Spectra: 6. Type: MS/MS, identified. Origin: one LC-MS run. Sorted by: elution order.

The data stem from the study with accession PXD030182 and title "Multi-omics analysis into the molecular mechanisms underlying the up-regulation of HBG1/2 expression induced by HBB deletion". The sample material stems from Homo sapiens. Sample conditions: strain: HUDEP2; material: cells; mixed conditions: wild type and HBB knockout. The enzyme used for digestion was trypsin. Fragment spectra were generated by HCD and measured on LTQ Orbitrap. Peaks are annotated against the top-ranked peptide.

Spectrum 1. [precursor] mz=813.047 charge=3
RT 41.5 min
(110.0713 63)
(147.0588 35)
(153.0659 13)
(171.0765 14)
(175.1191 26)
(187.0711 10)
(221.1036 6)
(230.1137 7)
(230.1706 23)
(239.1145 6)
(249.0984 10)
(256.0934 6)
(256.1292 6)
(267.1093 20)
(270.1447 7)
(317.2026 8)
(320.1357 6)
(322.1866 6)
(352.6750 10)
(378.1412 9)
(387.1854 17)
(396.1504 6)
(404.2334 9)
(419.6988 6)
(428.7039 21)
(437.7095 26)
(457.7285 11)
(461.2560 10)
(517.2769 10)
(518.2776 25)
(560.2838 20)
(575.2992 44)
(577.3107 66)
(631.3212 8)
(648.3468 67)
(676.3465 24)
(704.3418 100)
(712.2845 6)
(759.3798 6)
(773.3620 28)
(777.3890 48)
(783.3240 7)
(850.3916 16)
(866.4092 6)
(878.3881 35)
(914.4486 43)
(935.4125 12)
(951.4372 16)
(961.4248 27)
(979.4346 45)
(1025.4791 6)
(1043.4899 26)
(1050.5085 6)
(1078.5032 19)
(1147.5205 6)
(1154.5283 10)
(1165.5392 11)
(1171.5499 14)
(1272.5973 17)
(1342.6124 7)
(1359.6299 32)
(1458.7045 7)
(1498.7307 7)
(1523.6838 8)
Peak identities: 175.1191 (y1 +R) | 322.1866 (y2 +F) | 577.3107 (y5 +PGT) | 648.3468 (y6 +A) | 777.3890 (y7 +E) | 914.4486 (y8 +H) | 457.7285 (y8^2) | 1043.4899 (y9 +E) | 1171.5499 (y10 +Q) | 1272.5973 (y11 +T) | 1359.6299 (y12 +S) | 1458.7045 (y13 +V) | 317.2026 (b1 +[+229.1629]-S) | 404.2334 (b2 +S) | 461.2560 (b3 +G) | 518.2776 (b4 +G) | 575.2992 (b5 +G) | 704.3418 (b6 +E) | 878.3881 (b7 +C[+71.0371]) | 979.4346 (b8 +T) | 1078.5032 (b9 +V) | 1165.5392 (b10 +S) | 1523.6838 (b13 +TQE) | 560.2838 (y5-NH3) | 631.3212 (y6-NH3) | 759.3798 (y7-H2O) | 1025.4791 (y9-H2O) | 1154.5283 (y10-NH3) | 1342.6124 (y12-NH3) | 961.4248 (b8-H2O) | 1147.5205 (b10-H2O) | 676.3465 (a6) | 850.3916 (a7) | 951.4372 (a8) | 1050.5085 (a9) | 187.0711 (internal GE) | 230.1137 (internal TQ) | 239.1145 (internal EH-CO) | 249.0984 (internal EH-H2O) | 256.1292 (internal PGT) | 267.1093 (internal EH) | 378.1412 (internal EHE-H2O) | 396.1504 (internal EHE) | 110.0713 (Imm-H) | 230.1706 (tag ion)
Sequences that fit:
1) [+229.1629]-SSGGGEC[+71.0371]TVSTQEHEAPGTFR, 0.90
Organism: Homo sapiens

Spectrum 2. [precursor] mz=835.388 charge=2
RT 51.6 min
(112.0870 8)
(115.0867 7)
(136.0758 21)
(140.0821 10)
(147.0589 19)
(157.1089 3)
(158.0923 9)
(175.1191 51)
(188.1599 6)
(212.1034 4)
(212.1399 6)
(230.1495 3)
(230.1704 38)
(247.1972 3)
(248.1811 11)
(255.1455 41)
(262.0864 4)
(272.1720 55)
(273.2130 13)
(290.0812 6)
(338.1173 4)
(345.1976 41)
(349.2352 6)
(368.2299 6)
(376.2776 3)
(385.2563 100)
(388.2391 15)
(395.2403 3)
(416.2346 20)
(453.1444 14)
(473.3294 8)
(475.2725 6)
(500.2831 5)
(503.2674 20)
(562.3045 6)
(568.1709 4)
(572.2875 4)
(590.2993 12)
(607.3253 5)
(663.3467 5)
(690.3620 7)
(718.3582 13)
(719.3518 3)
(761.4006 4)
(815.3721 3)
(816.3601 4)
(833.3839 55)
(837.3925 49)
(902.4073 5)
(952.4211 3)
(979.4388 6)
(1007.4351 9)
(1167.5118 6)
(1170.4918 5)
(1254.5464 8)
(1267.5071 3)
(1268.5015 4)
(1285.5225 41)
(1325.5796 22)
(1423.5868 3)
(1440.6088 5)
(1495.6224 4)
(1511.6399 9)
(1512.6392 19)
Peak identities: 175.1191 (y1 +R) | 272.1720 (y2 +P) | 385.2563 (y3 +I) | 500.2831 (y4 +D) | 663.3467 (y5 +Y) | 837.3925 (y6 +C[+71.0371]) | 952.4211 (y7 +D) | 1167.5118 (y9 +SQ) | 1254.5464 (y10 +S) | 1325.5796 (y11 +A) | 345.1976 (b1 +[+229.1629]-D) | 416.2346 (b2 +A) | 503.2674 (b3 +S) | 590.2993 (b4 +S) | 718.3582 (b5 +Q) | 833.3839 (b6 +D) | 1007.4351 (b7 +C[+71.0371]) | 1170.4918 (b8 +Y) | 1285.5225 (b9 +D) | 157.1089 (y1-H2O) | 158.0923 (y1-NH3) | 255.1455 (y2-NH3) | 368.2299 (y3-NH3) | 572.2875 (b4-H2O) | 815.3721 (b6-H2O) | 816.3601 (b6-NH3) | 1267.5071 (b9-H2O) | 1268.5015 (b9-NH3) | 388.2391 (a2) | 475.2725 (a3) | 562.3045 (a4) | 690.3620 (a5) | 979.4388 (a7) | 262.0864 (internal DC[+71.0371]-CO) | 290.0812 (internal DC[+71.0371]) | 338.1173 (internal C[+71.0371]Y) | 453.1444 (internal DC[+71.0371]Y) | 568.1709 (internal DC[+71.0371]YD) | 112.0870 (Imm-R-NH3) | 136.0758 (Imm-Y) | 230.1704 (tag ion)
Sequences that fit:
1) [+229.1629]-DASSQDC[+71.0371]YDIPR, 0.90
Organism: Homo sapiens

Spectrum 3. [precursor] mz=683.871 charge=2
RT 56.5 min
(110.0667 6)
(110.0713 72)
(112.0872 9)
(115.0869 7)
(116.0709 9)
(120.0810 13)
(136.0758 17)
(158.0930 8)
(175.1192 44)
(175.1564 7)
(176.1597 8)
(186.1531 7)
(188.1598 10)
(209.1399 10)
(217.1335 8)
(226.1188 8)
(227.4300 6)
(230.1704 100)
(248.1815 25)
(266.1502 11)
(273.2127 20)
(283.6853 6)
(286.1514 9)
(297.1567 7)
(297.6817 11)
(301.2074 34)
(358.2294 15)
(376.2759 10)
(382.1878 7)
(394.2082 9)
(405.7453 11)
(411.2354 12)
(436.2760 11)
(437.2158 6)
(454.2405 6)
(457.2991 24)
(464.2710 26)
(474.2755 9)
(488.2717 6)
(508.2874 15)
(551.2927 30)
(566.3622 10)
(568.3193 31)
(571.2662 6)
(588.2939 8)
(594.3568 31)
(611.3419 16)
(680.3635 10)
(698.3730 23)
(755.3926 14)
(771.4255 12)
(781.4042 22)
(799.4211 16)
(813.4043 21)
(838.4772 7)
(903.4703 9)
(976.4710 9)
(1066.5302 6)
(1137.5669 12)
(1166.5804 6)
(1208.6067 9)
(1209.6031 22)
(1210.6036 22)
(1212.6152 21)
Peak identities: 175.1192 (y1 +R) | 568.3193 (y5) | 903.4703 (y8 +FST) | 1066.5302 (y9 +Y) | 301.2074 (b1 +[+229.1629]-A) | 464.2710 (b2 +Y) | 611.3419 (b3 +F) | 698.3730 (b4 +S) | 799.4211 (b5 +T) | 158.0930 (y1-NH3) | 286.1514 (y2-NH3) | 454.2405 (y4-NH3) | 551.2927 (y5-NH3) | 680.3635 (b4-H2O) | 781.4042 (b5-H2O) | 273.2127 (a1) | 436.2760 (a2) | 771.4255 (a5) | 266.1502 (internal PPA) | 297.1567 (internal PAQ) | 394.2082 (internal PPAQ) | 112.0872 (Imm-R-NH3) | 120.0810 (Imm-F) | 136.0758 (Imm-Y) | 230.1704 (tag ion)
Sequences that fit:
1) [+229.1629]-AYFSTPPAQR, 0.99
PTMs: a TMT 6/10/11-plex tag on the N-terminus | Organism: Homo sapiens
Probably co-isolated: [+229.1629]-QVHPFHVYPQPGMQR, 3+, precursor 684.03. Ions: 457.2991 (b2) | 588.2939 (y5) | 594.3568 (b3) | 813.4043 (y7) | 838.4772 (b5) | 976.4710 (y8)

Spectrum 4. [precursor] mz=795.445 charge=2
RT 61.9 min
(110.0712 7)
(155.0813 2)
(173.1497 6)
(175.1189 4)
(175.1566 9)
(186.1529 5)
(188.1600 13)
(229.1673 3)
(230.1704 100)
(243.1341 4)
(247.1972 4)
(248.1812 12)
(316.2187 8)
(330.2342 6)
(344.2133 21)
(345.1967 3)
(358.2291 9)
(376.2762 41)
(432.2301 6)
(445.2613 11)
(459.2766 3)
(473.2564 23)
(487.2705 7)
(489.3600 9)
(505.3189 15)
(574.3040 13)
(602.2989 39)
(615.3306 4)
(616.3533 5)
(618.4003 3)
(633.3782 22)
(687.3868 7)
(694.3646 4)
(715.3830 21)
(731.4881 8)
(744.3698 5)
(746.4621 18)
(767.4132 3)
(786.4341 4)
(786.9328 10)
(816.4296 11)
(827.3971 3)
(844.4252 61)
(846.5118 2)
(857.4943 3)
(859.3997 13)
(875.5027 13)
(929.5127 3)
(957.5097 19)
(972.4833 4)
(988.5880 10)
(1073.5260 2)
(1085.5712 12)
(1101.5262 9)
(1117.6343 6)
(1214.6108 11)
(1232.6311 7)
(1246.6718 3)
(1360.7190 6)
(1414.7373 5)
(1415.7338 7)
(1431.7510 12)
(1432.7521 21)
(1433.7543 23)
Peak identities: 376.2762 (y1 +K[+229.1629]) | 505.3189 (y2 +E) | 633.3782 (y3 +Q) | 746.4621 (y4 +I) | 875.5027 (y5 +E) | 988.5880 (y6 +L) | 1117.6343 (y7 +E) | 1246.6718 (y8 +E) | 344.2133 (b1 +[+229.1629]-N) | 473.2564 (b2 +E) | 602.2989 (b3 +E) | 715.3830 (b4 +L) | 844.4252 (b5 +E) | 957.5097 (b6 +I) | 1085.5712 (b7 +Q) | 1214.6108 (b8 +E) | 616.3533 (y3-NH3) | 857.4943 (y5-H2O) | 615.3306 (y8-NH3^2) | 827.3971 (b5-NH3) | 316.2187 (a1) | 445.2613 (a2) | 574.3040 (a3) | 687.3868 (a4) | 816.4296 (a5) | 929.5127 (a6) | 786.4341 (prec-H2O^2) | 786.9328 (prec-NH3^2) | 243.1341 (internal EL) | 230.1704 (tag ion)
Sequences that fit:
1) [+229.1629]-NEELEIQEK[+229.1629], 0.99
PTMs: a TMT 6/10/11-plex tag on the N-terminus and a TMT 6/10/11-plex tag on K9 | Organism: Homo sapiens

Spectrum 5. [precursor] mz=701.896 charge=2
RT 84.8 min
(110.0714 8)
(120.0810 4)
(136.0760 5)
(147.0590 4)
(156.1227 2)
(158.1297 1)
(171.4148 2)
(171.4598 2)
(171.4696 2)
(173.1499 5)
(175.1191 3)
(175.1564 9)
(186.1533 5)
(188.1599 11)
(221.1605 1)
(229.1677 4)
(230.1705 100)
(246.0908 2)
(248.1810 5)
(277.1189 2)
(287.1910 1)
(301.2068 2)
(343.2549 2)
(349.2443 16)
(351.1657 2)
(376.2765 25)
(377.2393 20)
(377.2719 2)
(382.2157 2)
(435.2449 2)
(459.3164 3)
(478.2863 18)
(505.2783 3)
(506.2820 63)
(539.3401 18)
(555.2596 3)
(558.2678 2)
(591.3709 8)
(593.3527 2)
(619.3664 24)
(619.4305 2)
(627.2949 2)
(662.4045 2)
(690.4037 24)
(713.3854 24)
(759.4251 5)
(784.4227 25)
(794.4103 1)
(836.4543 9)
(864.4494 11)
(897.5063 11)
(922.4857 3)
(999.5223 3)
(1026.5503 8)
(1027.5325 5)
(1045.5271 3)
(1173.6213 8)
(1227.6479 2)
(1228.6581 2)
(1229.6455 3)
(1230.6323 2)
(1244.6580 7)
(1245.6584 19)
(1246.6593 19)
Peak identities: 376.2765 (y1 +K[+229.1629]) | 539.3401 (y2 +Y) | 713.3854 (y3 +C[+71.0371]) | 784.4227 (y4 +A) | 897.5063 (y5 +I) | 1026.5503 (y6 +E) | 377.2393 (b1 +[+229.1629]-F) | 506.2820 (b2 +E) | 619.3664 (b3 +I) | 690.4037 (b4 +A) | 864.4494 (b5 +C[+71.0371]) | 349.2443 (a1) | 478.2863 (a2) | 591.3709 (a3) | 662.4045 (a4) | 836.4543 (a5) | 246.0908 (internal AC[+71.0371]) | 120.0810 (Imm-F) | 136.0760 (Imm-Y) | 230.1705 (tag ion)
Sequences that fit:
1) [+229.1629]-FEIAC[+71.0371]YK[+229.1629], 0.90
Organism: Homo sapiens

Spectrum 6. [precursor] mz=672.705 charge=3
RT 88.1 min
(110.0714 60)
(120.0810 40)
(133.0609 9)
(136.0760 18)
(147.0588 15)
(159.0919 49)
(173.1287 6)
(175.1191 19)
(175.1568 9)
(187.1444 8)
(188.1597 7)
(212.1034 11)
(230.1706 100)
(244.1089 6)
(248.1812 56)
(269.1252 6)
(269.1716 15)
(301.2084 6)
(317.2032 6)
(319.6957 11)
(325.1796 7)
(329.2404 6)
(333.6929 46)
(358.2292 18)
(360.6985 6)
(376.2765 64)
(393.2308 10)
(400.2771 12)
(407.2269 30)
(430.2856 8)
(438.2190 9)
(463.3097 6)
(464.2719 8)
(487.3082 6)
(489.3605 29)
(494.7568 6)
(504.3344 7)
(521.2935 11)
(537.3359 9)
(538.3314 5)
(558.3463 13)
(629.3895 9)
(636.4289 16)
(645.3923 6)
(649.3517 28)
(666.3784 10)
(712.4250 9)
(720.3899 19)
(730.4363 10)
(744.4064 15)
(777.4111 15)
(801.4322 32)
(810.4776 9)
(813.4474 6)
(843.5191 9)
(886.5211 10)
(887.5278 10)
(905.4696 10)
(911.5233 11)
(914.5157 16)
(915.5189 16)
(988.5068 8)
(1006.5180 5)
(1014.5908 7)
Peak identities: 376.2765 (y1 +K[+229.1629]) | 489.3605 (y2 +L) | 636.4289 (y3 +F) | 810.4776 (y4 +C[+71.0371]) | 911.5233 (y5 +T) | 358.2292 (b1 +[+229.1629]-Q) | 521.2935 (b2 +Y) | 649.3517 (b3 +Q) | 720.3899 (b4 +A) | 777.4111 (b5 +G) | 905.4696 (b6 +Q) | 1006.5180 (b7 +T) | 988.5068 (b7-H2O) | 120.0810 (Imm-F) | 136.0760 (Imm-Y) | 230.1706 (tag ion)
Sequences that fit:
1) [+229.1629]-QYQAGQTVTC[+71.0371]FLK[+229.1629], 0.90
Organism: Homo sapiens